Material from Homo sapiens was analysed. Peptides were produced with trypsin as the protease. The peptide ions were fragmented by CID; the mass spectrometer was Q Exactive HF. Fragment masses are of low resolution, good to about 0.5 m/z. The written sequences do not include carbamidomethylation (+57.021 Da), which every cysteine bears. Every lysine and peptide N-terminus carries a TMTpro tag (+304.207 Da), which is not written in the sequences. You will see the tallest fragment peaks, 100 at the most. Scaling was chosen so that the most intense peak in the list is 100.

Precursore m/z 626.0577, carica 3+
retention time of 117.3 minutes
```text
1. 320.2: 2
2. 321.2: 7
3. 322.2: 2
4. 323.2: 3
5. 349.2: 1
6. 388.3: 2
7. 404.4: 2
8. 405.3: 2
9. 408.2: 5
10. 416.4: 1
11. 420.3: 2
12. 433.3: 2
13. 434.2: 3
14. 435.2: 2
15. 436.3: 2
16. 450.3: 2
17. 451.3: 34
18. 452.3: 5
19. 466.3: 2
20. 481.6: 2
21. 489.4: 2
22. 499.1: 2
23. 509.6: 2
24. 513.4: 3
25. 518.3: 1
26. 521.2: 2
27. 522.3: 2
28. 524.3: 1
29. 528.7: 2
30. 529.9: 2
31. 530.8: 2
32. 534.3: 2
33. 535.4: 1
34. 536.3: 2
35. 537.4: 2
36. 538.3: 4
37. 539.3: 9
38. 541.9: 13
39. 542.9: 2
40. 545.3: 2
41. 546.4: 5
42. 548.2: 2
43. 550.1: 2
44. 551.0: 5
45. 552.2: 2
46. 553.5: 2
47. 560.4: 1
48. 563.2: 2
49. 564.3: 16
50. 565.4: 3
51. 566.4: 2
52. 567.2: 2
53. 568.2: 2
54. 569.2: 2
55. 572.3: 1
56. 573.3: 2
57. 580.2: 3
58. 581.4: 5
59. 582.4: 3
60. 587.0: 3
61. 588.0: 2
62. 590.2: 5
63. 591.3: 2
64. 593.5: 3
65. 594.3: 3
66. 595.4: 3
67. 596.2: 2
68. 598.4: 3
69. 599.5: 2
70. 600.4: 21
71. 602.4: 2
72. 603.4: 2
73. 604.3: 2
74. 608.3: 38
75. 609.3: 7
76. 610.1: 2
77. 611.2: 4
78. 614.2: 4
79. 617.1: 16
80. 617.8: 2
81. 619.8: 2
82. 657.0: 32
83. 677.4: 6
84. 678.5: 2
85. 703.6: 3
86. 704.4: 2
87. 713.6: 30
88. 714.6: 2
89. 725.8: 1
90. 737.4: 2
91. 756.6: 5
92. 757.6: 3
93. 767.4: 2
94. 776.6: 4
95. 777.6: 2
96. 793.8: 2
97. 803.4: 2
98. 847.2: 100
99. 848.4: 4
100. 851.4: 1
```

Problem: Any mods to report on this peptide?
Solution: Modifications to report: none.

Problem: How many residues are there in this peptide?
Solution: The peptide is 12 residues long.

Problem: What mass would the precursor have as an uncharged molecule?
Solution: 1875.151 Da, where the mass equals 3 times (m/z − 1.00728).

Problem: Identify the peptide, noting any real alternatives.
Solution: AGIPCPTVVLLK
Confidence in the match: strong
Other contenders: M(+15.99)EKWILK [very weak]
The evidence is split between these peptides.

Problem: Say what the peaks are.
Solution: y1 = 451.3; y2 = 564.3; y3 = 677.4; y4 = 776.6; y8^2+ = 617.1; b9^2+ = 600.4; b10^2+ = 657.0; y8-H2O^2+ = 608.3; b8-H2O^2+ = 541.9; b11^2+ or y10-H2O^2+ = 713.6; y1 isotope = 452.3; y2 isotope = 565.4; y3 isotope = 678.5; y4 isotope = 777.6

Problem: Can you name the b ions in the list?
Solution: b9 and b10.